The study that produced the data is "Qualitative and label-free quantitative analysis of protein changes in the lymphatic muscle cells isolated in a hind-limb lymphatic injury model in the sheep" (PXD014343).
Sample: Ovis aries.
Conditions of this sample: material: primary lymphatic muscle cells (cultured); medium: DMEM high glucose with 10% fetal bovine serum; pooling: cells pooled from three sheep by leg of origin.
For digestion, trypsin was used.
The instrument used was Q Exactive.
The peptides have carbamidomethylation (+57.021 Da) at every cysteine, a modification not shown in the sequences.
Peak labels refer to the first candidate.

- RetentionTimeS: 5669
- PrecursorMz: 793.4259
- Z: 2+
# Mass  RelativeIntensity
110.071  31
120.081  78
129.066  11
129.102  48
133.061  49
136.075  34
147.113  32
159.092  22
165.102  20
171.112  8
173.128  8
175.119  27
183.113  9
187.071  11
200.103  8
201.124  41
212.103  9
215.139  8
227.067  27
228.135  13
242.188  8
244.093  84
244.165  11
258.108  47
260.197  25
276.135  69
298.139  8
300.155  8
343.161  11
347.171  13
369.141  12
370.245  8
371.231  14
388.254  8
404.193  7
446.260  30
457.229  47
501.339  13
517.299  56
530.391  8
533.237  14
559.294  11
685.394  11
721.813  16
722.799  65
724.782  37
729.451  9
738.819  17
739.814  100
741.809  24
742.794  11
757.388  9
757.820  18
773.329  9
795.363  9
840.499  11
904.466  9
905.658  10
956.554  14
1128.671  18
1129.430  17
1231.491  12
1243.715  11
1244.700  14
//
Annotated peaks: y1 (147.113) | y2 (260.197) | y3 (388.254) | y4 (501.339) | y6 (729.451) | y10 (1128.671) | b2 (244.093) | b3 (343.161) | y1-18 (129.102) | y2-18 (242.188) | y3-18 (370.245) | y3-17 (371.231) | b2-17 (227.067)
Proposed peptide: DQVDTAVQDLLQLK
Match probability: 99%
Modified residues: none | Elemental formula: C68H116N18O25 | Calculated monoisotopic mass: 1584.8359 Da | Explained intensity: 21% | Backbone bonds with an ion: 8 of 13 | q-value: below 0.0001